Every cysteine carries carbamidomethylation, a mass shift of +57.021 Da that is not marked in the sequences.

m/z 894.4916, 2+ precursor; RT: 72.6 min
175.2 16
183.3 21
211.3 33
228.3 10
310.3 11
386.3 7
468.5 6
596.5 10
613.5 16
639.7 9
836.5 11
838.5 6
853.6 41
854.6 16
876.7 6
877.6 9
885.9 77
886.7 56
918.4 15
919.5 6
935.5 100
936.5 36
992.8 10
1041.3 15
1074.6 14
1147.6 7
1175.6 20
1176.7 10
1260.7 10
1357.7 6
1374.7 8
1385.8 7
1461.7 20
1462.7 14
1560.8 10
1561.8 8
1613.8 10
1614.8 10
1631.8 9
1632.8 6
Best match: PLVSNWRPPQPINNR
ID confidence: secure, 99%
Other possibilities: -
Molecular formula: C80H126N26O21; Calculated mass: 1786.9591 Da; Precursor error: +5.3 ppm; Share of listed intensity explained: 67%; Backbone bonds with an ion: 8 of 14; From protein: Carbonic anhydrase 3 (CA3, P07451); Location: 239-253; Neutral mass: 1786.969 Da; Termini: one end was not made by the enzyme
Fragment matches: 175.2 (y1) | 183.3 (a2) | 211.3 (b2) | 310.3 (b3) | 386.3 (y3-NH3) | 468.5 (y8++) | 596.5 (y5-NH3) | 613.5 (y5) | 639.7 (y10++) | 836.5 (b7-NH3) | 838.5 (y7) | 853.6 (b7) | 854.6 (b7 iso1) | 885.9 (p-H2O++) | 935.5 (y8) | 936.5 (y8 iso1) | 1147.6 (a10) | 1175.6 (b10) | 1176.7 (b10 iso1) | 1357.7 (a12) | 1374.7 (y11-NH3) | 1385.8 (b12)

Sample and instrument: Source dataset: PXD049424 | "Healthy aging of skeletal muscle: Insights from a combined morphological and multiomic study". The sample was obtained from Homo sapiens. Conditions of this sample: material: skeletal muscle biopsy; clinical group: healthy (no neuromuscular disorder); extract: whole tissue protein lysate, tryptic digest. Peptides were generated by digestion with trypsin. The peptide ions were fragmented by HCD; the mass spectrometer was Orbitrap Fusion Lumos. Low-resolution MS/MS; allow 0.5 m/z on fragment masses.